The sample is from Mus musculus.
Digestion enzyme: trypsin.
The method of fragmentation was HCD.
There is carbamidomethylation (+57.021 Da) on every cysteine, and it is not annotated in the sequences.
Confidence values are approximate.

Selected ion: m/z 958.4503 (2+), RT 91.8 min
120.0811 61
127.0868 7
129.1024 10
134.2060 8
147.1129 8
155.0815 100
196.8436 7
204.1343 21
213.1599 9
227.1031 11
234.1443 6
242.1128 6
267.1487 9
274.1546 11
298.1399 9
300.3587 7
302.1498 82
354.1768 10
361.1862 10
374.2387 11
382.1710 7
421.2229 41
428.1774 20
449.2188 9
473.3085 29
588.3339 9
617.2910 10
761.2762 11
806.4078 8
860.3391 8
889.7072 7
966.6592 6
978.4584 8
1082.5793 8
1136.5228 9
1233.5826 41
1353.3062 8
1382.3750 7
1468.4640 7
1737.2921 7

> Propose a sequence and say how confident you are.
FSPGFFPGTGDMSDVGLGK [0.99]

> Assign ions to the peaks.
120.0811 F immonium, 129.1024 y1-H2O+, 147.1129 y1+, 204.1343 y2+, 242.1128 int. SPG, 302.1498 int. PGF, 374.2387 y4+, 428.1774 int. PGTGD, 449.2188 int. PGFF, 473.3085 y5+, 588.3339 y6+, 617.2910 y13++, 806.4078 y8+, 978.4584 y10+, 1136.5228 y12+, 1233.5826 y13+

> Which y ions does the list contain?
y1, y2, y4, y5, y6, y8, y10, y12 and y13.